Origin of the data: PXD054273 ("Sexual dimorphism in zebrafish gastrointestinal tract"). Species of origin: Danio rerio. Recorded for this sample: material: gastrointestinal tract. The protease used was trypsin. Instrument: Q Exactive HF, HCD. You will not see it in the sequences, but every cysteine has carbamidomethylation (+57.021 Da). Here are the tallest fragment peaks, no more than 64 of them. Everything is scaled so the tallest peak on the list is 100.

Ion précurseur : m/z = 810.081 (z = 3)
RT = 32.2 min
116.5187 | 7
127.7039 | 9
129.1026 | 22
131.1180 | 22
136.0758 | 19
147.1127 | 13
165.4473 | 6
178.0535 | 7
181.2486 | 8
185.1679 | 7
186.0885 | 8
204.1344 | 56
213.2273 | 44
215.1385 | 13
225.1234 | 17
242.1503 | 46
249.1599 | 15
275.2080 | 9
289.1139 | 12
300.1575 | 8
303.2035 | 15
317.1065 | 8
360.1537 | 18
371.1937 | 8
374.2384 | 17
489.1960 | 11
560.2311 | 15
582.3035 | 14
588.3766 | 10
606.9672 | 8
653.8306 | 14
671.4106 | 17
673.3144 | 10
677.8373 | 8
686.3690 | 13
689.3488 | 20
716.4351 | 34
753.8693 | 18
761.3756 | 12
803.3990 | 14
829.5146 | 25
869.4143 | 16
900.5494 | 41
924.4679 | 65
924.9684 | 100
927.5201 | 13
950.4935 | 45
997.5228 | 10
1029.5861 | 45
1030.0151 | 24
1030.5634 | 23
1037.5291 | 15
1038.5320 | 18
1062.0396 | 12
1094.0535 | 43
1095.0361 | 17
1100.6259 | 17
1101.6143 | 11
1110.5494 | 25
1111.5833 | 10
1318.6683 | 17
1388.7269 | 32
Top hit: LQESAPNRVDPFM[+15.9949]ANAPAEVKK
Estimated confidence: 0.90
Chemical formula: C105H170N30O34S; Intensity explained: 26%; Backbone bonds with an ion: 9 of 21; From protein: Translationally-controlled tumor protein homolog (tpt1, Q9DGK4); Neutral mass: 2427.221 Da; Order not fixed by the main ion series: L1-Q2, S4-A5, P6-D10, P11-F12, A14-A16, P17-V20
Ion assignments: 129.10 is y1-18 | 147.11 is y1 | 225.12 is b2-17 | 242.15 is b2 | 275.21 is y2 | 300.16 is AEV internal | 360.15 is DPF internal | 371.19 is b3 | 582.30 is PNRVD internal | 671.41 is y6 | 677.84 is b12^2+ | 927.52 is y9 | 950.49 is y17^2+ | 1094.05 is y20^2+ | 1110.55 is b10 | 1318.67 is y12